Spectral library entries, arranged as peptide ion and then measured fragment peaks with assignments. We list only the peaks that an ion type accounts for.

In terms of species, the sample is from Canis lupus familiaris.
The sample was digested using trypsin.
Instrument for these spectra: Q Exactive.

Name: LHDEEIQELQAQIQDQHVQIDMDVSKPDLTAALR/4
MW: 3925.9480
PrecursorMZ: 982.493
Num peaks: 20
288.202 7 y2
366.174 9 b3
374.117 10 int. DEE
495.221 7 b4
624.261 23 b5
644.407 25 y6
737.346 22 b6
856.487 100 y8
865.401 11 b7
881.417 87 b22³⁺
994.448 21 b8
1071.616 17 y10
1107.527 14 b9
1170.681 7 y11
1190.599 7 y21²⁺
1235.590 8 b10
1346.696 8 y24²⁺
1416.739 8 y13
1531.777 9 y14
1532.774 10 y14 iso1
Match confidence: 0.99

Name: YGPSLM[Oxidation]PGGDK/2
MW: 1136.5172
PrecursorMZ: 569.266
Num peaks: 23
84.081 32 immonium K-NH3
86.096 75 immonium L/I
127.086 10 int. GP-CO
129.102 37 y1-H2O
130.086 20 y1-NH3
136.075 100 immonium Y
147.112 16 y1
155.081 8 int. GP
157.096 13 int. PS-CO
167.081 10 int. PS-H2O
173.128 14 int. SL-CO
185.092 12 int. PS
193.097 11 a2
201.123 20 int. SL
327.128 8 int. PGGD
445.206 11 int. PSLM[Oxidation]
459.222 42 y9²⁺
473.233 65 y5
620.263 18 y6
733.346 10 y7
756.381 14 y8-CH4SO
820.380 11 y8
974.439 9 y10
Match confidence: 0.99

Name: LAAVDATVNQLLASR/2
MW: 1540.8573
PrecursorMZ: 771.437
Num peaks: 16
157.133 43 a2
175.119 28 y1
185.128 100 b2
256.164 84 b3
262.150 16 y2
286.137 20 int. AVD
333.187 18 y3
357.174 10 int. AAVD
446.271 15 y4
559.352 12 y5
801.456 54 y7
900.525 36 y8
1001.573 50 y9
1072.613 41 y10
1187.635 85 y11
1286.699 21 y12
Match confidence: 0.99